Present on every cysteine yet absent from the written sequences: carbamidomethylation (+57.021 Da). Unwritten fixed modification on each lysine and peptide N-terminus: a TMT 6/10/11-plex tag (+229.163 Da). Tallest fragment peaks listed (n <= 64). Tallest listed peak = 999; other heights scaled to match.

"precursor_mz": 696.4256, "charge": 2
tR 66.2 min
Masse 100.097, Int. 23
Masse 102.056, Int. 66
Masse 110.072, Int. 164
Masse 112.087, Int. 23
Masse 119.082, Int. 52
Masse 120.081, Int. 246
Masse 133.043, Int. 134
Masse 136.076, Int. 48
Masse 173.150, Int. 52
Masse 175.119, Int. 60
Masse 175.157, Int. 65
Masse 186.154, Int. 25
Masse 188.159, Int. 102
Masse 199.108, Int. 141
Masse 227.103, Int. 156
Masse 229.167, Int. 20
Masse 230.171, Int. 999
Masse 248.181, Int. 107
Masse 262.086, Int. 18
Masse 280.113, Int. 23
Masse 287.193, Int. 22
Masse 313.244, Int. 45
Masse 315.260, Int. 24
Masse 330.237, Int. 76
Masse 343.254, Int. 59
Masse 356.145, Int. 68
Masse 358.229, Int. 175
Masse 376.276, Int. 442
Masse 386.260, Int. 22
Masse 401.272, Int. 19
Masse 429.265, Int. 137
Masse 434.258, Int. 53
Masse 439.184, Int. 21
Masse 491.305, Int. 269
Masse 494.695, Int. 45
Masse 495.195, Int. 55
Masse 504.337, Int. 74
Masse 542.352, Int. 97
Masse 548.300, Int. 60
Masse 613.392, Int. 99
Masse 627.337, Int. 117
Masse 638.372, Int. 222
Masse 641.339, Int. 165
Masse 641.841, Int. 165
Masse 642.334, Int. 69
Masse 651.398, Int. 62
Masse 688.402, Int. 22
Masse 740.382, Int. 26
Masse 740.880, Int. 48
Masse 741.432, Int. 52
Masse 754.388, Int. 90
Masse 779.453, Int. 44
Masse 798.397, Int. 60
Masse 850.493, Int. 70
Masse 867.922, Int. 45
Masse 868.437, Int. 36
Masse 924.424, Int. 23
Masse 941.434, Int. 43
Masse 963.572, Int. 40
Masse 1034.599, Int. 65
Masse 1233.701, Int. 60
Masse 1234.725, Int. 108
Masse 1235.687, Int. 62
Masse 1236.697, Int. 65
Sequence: QALAQFQK
How sure: 99%
Modified residues: only the fixed ones
Theoretical neutral mass: 1390.8338 Da
Mass error: +2.0 ppm
Taxon: Felis catus
Neutral mass: 1390.837 Da
Order not fixed by the main ion series: none
Peaks accounted for: [(120.081, "Imm-F"), (230.171, "cleaved tag"), (330.237, "a1"), (358.229, "b1"), (376.276, "y1"), (401.272, "a2"), (429.265, "b2"), (504.337, "y2"), (542.352, "b3"), (613.392, "b4"), (651.398, "y3"), (741.432, "b5"), (779.453, "y4"), (850.493, "y5"), (963.572, "y6")]

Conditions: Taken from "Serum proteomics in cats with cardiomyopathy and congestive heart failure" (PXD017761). Biological source: Felis catus. Conditions of this sample: material: serum. enzyme=trypsin. MS used: Q Exactive.